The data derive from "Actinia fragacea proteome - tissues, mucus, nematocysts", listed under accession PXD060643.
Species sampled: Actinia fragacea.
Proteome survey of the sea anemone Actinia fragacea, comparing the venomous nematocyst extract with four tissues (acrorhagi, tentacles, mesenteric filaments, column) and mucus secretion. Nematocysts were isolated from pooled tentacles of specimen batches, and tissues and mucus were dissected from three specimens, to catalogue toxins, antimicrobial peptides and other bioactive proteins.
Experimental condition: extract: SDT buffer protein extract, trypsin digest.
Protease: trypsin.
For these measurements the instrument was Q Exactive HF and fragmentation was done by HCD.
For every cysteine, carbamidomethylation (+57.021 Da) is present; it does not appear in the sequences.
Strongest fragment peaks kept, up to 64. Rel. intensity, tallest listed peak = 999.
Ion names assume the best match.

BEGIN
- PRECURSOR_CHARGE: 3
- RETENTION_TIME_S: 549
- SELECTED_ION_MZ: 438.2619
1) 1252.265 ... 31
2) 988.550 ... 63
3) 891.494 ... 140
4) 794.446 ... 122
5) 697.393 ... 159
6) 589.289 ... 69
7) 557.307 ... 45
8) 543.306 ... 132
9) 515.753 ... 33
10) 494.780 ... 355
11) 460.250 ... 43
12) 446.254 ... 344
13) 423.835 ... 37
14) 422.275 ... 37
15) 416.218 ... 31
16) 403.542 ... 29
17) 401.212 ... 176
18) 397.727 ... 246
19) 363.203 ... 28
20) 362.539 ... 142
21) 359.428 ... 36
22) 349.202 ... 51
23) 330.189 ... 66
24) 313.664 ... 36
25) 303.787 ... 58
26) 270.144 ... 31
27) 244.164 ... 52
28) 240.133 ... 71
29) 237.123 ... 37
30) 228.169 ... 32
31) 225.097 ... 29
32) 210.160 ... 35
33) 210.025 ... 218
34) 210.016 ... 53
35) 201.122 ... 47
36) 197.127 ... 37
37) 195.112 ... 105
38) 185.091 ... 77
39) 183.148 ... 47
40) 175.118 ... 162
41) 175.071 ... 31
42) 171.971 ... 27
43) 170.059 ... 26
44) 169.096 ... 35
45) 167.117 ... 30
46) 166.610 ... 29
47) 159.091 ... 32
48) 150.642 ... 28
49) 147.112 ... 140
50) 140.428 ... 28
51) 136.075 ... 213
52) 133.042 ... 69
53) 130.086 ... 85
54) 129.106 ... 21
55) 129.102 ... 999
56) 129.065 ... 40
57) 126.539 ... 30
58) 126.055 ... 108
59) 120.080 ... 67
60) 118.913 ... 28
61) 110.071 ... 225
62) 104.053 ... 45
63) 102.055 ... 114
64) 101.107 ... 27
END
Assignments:
- 175.118: y1
- 401.212: y3
- 697.393: y6
- 349.202: y6(2+)
- 794.446: y7
- 397.727: y7(2+)
- 891.494: y8
- 446.254: y8(2+)
- 988.550: y9
- 494.780: y9(2+)
- 330.189: y9(3+)
- 543.306: y10(2+)
- 362.539: y10(3+)
- 228.169: b2
- 422.275: b4
- 210.160: b2-H2O
- 101.107: a1
- 363.203: int(PPPA)
- 460.250: int(PPPPA)
- 557.307: int(PPPPPA)
- 102.055: immonium E
Putative IDs:
1) KVPPPPPAKPER: confident
Modifications: none; Molecular formula: C61H101N17O15; Theoretical neutral mass: 1311.7663 Da; Share of listed intensity explained: 42%; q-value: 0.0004; Protein match: Sorbin and SH3 domain-containing protein 1 homolog isoform X1 (LOC116305057, A0A6P8IXZ5); Location: 290-301; Observed mass: 1311.764 Da; Residues the ladder does not order: K1-V2, P7-K9, P10-E11